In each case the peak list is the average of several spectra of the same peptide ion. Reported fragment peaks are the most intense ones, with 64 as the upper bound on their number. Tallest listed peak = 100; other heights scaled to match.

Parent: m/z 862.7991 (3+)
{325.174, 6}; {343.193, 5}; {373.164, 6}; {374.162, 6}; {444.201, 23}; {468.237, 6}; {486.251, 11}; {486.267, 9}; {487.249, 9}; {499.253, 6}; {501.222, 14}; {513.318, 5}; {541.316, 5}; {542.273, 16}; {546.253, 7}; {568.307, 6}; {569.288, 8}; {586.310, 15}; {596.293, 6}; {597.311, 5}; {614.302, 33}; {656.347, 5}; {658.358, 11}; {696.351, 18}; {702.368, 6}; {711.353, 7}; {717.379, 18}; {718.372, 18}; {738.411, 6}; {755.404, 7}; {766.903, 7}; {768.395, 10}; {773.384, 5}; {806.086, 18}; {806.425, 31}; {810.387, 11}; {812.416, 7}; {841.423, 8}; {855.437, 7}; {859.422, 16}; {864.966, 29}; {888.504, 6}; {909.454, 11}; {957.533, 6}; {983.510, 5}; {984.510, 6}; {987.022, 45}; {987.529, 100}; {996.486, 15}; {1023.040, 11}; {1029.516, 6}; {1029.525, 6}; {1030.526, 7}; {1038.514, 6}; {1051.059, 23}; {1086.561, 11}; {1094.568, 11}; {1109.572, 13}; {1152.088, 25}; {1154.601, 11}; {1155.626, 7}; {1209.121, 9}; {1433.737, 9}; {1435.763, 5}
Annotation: y(5) = 696.351, y(6) +N = 810.387, y(7) +V = 909.454, y(8) +S = 996.486, y(9) +I = 1109.572, y(12) +PQV = 1433.737, y(12)²⁺ = 717.379, y(13)²⁺ +V = 766.903, y(15)²⁺ +PV = 864.966, y(17)²⁺ +PF = 987.022, y(19)²⁺ +GA = 1051.059, y(20)²⁺ +S = 1094.568, y(21)²⁺ +N(+0.98) = 1152.088, y(21)³⁺ = 768.395, y(22)³⁺ +I = 806.086, b(5) = 486.251, b(7) +GA = 614.302, b(8) +P = 711.353, b(5)-H2O = 468.237, b(7)-H2O = 596.293, a(7) = 586.310, internal-IN(+0.98)SG = 373.164, y(22)³⁺ M+1 = 806.425, y(17)²⁺ M+1 = 987.529
Candidate: AVIN(+0.98)SGAPFPVVPQVISVNPTHWR
Confidence: almost certain, 99%
Modified residues: deamidation on N4
Calculated mass: 2585.3754 Da

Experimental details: Organism: Zea mays. Precursors were fragmented using CID.